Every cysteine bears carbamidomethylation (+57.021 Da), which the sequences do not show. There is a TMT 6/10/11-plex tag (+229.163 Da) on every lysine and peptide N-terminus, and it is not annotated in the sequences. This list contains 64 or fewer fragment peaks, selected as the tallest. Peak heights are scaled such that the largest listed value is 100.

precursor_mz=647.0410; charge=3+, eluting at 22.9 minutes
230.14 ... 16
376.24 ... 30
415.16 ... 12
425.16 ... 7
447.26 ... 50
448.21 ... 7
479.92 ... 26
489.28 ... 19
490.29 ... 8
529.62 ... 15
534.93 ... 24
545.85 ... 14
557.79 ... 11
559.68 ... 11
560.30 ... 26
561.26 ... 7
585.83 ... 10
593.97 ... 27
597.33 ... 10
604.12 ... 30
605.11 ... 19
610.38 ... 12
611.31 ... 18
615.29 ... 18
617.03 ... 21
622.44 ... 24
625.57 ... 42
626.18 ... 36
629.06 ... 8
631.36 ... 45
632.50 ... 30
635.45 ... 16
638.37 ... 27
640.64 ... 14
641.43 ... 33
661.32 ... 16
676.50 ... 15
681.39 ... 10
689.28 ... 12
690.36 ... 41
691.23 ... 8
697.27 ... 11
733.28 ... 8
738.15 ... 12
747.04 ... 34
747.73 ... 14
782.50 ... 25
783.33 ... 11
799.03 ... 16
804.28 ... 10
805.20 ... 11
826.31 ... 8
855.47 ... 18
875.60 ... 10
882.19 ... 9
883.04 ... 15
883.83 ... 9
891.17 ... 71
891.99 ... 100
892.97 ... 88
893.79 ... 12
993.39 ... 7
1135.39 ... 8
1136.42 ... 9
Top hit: LKEECCTLAK
ID confidence: firm, 99%
PTMs: only the fixed ones; Formula: C75[13C]12H150N17[15N]3O24S2; Calculated monoisotopic mass: 1938.0887 Da; Precursor error: +6.4 ppm; Bonds covered: 8 of 9; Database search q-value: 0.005; Protein: Serologically defined colon cancer antigen 8 (SDCCAG8, Q86SQ7); Protein positions: 599-608; Organism: Homo sapiens
Ions assigned: 376.24 y1, 415.16 b3(2+), 447.26 y2, 448.21 y2+i, 479.92 b4(2+), 559.68 b5(2+), 560.30 y3, 561.26 y3+i, 641.43 parent-H2O(3+), 661.32 y4, 681.39 b7-H2O(2+), 690.36 b7(2+), 747.04 b8(2+), 782.50 b9(2+), 799.03 y9(2+)

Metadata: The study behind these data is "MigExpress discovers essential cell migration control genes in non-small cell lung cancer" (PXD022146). Taxon: Homo sapiens. Urea lysis, in-solution tryptic digestion, SepPAK cleanup, TMT10plex labelling, trimodal mixed-mode fractionation into 32 fractions; DDA multi-notch MS3 on Orbitrap Fusion Lumos, 1 h gradient per fraction. The digest was prepared with trypsin. These are CID spectra acquired on Orbitrap Fusion Lumos. MS2 resolution: low (0.5 m/z tolerance).